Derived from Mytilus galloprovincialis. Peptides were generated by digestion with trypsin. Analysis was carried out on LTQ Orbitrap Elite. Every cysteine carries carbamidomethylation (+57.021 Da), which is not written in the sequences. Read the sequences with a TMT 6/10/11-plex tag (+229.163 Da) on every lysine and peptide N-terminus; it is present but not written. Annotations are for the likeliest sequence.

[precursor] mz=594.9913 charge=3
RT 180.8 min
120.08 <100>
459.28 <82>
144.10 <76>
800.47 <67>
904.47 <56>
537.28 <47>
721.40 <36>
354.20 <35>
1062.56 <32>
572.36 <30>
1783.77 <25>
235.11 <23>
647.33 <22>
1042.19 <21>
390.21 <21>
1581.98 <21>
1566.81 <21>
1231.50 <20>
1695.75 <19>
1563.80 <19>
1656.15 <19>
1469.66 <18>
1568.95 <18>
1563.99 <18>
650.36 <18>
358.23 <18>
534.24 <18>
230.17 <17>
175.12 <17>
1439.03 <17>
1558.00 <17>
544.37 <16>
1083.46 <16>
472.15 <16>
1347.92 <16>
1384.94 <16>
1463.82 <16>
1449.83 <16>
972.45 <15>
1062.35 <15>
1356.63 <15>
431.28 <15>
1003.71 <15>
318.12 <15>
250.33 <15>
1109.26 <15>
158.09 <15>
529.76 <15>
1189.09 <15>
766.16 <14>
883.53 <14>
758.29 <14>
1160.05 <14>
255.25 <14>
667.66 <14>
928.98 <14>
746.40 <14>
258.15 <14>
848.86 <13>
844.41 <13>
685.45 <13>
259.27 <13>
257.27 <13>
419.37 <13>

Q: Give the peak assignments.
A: 175.12 y1+ +R | 390.21 y3+ +SQ | 537.28 y4+ +F | 650.36 y5+ +L | 721.40 y6+ +A | 358.23 b1+ +Q | 459.28 b2+ +T | 572.36 b3+ +I | 685.45 b4+ +L | 800.47 b5+ +D | 1062.56 b7+ +FD | 158.09 y1-NH3+ | 431.28 a2+ | 544.37 a3+ | 120.08 imm(F) | 230.17 whole tag

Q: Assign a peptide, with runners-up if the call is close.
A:
- QTILDFDALFSQR (0.99)

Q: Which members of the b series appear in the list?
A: b1, b2, b3, b4, b5 and b7.

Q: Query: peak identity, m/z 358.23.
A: The ion b1+ accounts for m/z 358.23: the first residue (Q), charge 1+.

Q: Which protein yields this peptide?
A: Vitellogenin domain-containing protein (MGAL_10B060088, A0A8B6F476), residues 2852 to 2864.

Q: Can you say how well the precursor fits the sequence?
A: The calculated value is m/z 594.9911, and the resulting error is +0.3 ppm.